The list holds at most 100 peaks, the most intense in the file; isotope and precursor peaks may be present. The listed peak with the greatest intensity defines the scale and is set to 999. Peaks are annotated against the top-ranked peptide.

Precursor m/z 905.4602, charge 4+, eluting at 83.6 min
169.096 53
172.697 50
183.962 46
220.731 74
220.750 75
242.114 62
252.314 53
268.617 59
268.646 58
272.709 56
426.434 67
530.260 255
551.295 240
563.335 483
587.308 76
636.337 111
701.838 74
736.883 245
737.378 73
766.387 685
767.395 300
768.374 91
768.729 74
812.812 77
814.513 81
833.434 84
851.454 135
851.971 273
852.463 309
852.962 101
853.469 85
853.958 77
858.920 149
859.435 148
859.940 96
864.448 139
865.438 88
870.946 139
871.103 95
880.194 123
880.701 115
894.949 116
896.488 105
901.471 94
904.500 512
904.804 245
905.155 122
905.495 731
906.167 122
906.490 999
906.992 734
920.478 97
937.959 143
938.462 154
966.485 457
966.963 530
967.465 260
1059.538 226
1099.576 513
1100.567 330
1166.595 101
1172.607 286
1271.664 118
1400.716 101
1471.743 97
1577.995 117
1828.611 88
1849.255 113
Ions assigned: 766.387 (y6); 865.438 (y7); 1099.576 (y9); 1471.743 (y12); 858.920 (y15²⁺); 937.959 (y17²⁺); 966.485 (y18²⁺); 551.295 (b5); 1059.538 (b10); 530.260 (b10²⁺); 1172.607 (b11); 1271.664 (b12); 636.337 (b12²⁺); 169.096 (int PA); 767.395 (y6 isotope); 938.462 (y17²⁺ isotope)
First choice: AQHTLPQDPAIVQSSLGSASASPFQPHVPYSPFR picked at isotope +1
Match confidence: 90%
Modified residues: none; Elemental formula: C163H245N45O49; Theoretical neutral mass: 3616.8063 Da; Matched intensity: 29%; Bonds covered: 11 of 33; Residues whose order the peaks leave open: A1-L5, P6-A10, Q13-L16, S18-A19, S20-S22, P23-Q25, P26-H27, P29-R34

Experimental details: The origin of the sample is Homo sapiens. Experimental condition: strain: NB4; material: cells; medium: RPMI-1640; method: label-free nanoLC-MS/MS, Q Exactive, Top10 HCD. Protease for the digest: trypsin. Frag. method: HCD.